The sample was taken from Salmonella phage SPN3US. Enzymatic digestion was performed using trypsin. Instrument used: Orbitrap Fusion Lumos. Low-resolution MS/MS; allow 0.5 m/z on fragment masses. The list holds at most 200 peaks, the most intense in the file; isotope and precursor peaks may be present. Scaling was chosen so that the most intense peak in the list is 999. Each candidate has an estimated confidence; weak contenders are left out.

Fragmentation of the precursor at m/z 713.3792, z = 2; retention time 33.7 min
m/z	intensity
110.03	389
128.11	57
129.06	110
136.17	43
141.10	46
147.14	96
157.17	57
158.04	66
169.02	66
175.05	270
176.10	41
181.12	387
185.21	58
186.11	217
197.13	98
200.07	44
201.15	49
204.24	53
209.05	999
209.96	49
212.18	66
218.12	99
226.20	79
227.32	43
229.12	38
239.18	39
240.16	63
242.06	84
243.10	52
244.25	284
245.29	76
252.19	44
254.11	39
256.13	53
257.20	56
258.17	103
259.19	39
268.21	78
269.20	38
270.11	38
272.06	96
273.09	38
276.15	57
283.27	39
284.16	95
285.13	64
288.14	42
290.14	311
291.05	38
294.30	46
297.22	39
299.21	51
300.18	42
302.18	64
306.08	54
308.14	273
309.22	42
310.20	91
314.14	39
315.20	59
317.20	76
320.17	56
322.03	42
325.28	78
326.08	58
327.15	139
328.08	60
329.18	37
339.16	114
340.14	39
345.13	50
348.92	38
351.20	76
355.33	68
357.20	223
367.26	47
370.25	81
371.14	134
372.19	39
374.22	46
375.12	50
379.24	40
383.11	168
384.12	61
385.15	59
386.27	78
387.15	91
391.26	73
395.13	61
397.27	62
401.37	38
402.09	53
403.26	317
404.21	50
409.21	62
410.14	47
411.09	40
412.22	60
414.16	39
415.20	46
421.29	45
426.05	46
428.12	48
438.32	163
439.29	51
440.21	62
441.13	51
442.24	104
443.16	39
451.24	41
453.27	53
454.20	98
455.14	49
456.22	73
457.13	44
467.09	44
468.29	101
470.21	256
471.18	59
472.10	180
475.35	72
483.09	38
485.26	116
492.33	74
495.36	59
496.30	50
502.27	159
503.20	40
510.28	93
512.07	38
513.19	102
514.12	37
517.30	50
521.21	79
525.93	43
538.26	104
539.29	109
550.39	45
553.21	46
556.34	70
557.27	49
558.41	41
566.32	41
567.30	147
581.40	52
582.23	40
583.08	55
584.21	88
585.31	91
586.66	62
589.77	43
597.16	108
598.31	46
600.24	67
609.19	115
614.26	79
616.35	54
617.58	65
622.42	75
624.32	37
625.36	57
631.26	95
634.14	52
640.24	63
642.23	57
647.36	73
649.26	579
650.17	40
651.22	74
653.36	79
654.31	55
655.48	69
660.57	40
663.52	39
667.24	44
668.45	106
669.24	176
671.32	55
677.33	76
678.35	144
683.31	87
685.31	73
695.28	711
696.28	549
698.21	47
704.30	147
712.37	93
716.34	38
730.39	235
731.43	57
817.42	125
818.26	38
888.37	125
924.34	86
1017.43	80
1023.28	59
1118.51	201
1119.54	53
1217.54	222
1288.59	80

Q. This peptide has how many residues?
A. 13 residues long.

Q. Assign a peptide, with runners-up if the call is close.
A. HAVTEASPMVK(+57.02)AK [0.90]

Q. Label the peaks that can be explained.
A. 129.06 y(1)-H2O, 147.14 y(1), 181.12 a(2), 200.07 y(2)-H2O, 209.05 b(2), 218.12 y(2), 290.14 b(3)-H2O, 308.14 b(3), 391.26 b(4)-H2O, 403.26 y(3), 404.21 y(3) 13C, 409.21 b(4), 485.26 y(4)-NH3, 502.27 y(4), 503.20 y(4) 13C, 510.28 a(5), 538.26 b(5), 609.19 b(6) or y(11)++, 678.35 b(7)-H2O, 704.30 precursor-H2O++, 730.39 y(6), 731.43 y(6) 13C, 817.42 y(7), 818.26 y(7) 13C, 888.37 y(8), 924.34 b(9), 1017.43 y(9), 1118.51 y(10), 1119.54 y(10) 13C, 1217.54 y(11), 1288.59 y(12)

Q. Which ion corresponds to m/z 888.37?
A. m/z 888.37 is identified as y(8), representing the last 8 residues (ASPMVKAK), charge 1+.

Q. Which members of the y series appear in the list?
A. y1, y2, y3, y4, y6, y7, y8, y9, y10, y11 and y12.